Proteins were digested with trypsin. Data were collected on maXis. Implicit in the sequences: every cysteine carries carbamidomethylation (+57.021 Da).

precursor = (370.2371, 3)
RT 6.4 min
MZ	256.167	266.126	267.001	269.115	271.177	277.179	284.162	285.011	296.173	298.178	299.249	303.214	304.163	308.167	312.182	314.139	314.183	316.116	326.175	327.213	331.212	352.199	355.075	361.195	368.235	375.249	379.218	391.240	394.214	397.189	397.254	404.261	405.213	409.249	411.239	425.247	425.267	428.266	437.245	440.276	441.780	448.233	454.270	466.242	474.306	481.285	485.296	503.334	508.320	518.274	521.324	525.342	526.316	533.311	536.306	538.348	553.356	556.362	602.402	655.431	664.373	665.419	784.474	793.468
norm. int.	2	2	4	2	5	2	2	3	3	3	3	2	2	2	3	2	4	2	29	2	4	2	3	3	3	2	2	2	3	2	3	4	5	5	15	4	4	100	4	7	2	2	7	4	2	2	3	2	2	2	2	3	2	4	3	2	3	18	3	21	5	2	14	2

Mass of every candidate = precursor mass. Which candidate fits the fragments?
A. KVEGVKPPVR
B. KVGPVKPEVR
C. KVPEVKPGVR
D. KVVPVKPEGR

C, which is KVPEVKPGVR. Matches (b and y ions) = 0 for A, 0 for B, 6 for C and 0 for D.

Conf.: 98%
Ion assignments:
ion	m/z
y3 +GVR	331.212
y4 +P	428.266
y5 +K	556.362
y6 +V	655.431
y7 +E	784.474
b4	454.270
y3-NH3	314.183
y4-NH3	411.239
b4-NH3	437.245
VPE internal	326.175
VPEV internal	425.247